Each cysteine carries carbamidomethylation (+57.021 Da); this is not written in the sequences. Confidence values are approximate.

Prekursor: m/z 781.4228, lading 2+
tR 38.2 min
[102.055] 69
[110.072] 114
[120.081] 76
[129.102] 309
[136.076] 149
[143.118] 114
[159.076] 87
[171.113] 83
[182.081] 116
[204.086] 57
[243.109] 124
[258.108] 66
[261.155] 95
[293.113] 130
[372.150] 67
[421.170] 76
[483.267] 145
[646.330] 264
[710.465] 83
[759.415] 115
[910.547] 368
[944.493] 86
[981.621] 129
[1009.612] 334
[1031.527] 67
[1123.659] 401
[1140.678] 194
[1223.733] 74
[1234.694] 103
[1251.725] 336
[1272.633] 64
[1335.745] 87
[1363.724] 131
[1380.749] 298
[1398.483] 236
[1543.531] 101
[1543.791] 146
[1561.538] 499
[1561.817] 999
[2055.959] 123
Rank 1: GILKRAAAEVNQEY (almost certain, 99%)
Mods: none
Molecular formula: C68H112N20O22
Calculated monoisotopic mass: 1560.8260 Da
Mass error: +3.2 ppm
Share of listed intensity explained: 42%
Backbone bonds with an ion: 7 of 13
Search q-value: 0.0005
Protein: Fumarate hydratase, mitochondrial (Fh, P97807)
Residues: 94-107
Protein's organism: Mus musculus
Measured neutral mass: 1560.831 Da
Peak identities: immonium E = 102.055; immonium Y = 136.076; a2 = 143.118; b2 = 171.113; y1 = 182.081; y2-H2O = 293.113; int. NQE = 372.150; y3-H2O = 421.170; b7 = 710.465; b9 = 910.547; a10 = 981.621; b10 = 1009.612; b11 = 1123.659; b12-NH3 = 1234.694; b12 = 1251.725; b13-NH3 = 1363.724; b13 = 1380.749

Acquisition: Source species: Mus musculus. Undigested sample; no protease applied. Mass spectrometer: Q Exactive.